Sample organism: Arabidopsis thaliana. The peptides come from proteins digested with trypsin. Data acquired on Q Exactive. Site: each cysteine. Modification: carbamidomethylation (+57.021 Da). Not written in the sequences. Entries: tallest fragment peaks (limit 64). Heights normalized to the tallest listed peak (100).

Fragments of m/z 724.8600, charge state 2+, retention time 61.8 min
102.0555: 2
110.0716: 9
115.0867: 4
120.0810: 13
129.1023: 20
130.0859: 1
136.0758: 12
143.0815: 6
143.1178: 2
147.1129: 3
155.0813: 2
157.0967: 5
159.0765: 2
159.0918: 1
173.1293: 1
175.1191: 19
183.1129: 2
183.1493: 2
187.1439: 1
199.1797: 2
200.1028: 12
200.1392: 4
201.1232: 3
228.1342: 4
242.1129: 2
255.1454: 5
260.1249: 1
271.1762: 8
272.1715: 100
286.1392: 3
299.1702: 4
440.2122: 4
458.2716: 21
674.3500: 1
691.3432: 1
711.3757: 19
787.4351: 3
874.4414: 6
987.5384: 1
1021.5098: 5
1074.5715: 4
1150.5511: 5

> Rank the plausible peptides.
AAGVEFYPLGGDPR, 0.99

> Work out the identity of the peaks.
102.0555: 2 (E immonium)
110.0716: 9 (unknown)
115.0867: 4 (a(2))
120.0810: 13 (F immonium)
129.1023: 20 (internal GV-CO)
130.0859: 1 (unknown)
136.0758: 12 (Y immonium)
143.0815: 6 (b(2))
143.1178: 2 (unknown)
147.1129: 3 (unknown)
155.0813: 2 (unknown)
157.0967: 5 (internal GV)
159.0765: 2 (unknown)
159.0918: 1 (unknown)
173.1293: 1 (unknown)
175.1191: 19 (y(1))
183.1129: 2 (unknown)
183.1493: 2 (unknown)
187.1439: 1 (unknown)
199.1797: 2 (unknown)
200.1028: 12 (b(3))
200.1392: 4 (unknown)
201.1232: 3 (unknown)
228.1342: 4 (internal AGV)
242.1129: 2 (unknown)
255.1454: 5 (y(2)-NH3)
260.1249: 1 (unknown)
271.1762: 8 (a(4))
272.1715: 100 (y(2))
286.1392: 3 (internal GVE)
299.1702: 4 (b(4))
440.2122: 4 (internal PLGGD)
458.2716: 21 (unknown)
674.3500: 1 (unknown)
691.3432: 1 (unknown)
711.3757: 19 (y(7))
787.4351: 3 (unknown)
874.4414: 6 (y(8))
987.5384: 1 (unknown)
1021.5098: 5 (y(9))
1074.5715: 4 (unknown)
1150.5511: 5 (y(10))

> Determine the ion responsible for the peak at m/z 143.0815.
m/z 143.0815 is due to b(2), that is, the first 2 residues (AA), charge 1+.

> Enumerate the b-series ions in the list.
b2, b3 and b4.

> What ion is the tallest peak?
The ion observed at m/z 272.1715 is y(2). It represents the last 2 residues (PR), charge 1+.

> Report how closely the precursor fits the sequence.
The error is -2.8 ppm relative to the theoretical m/z of 724.8621.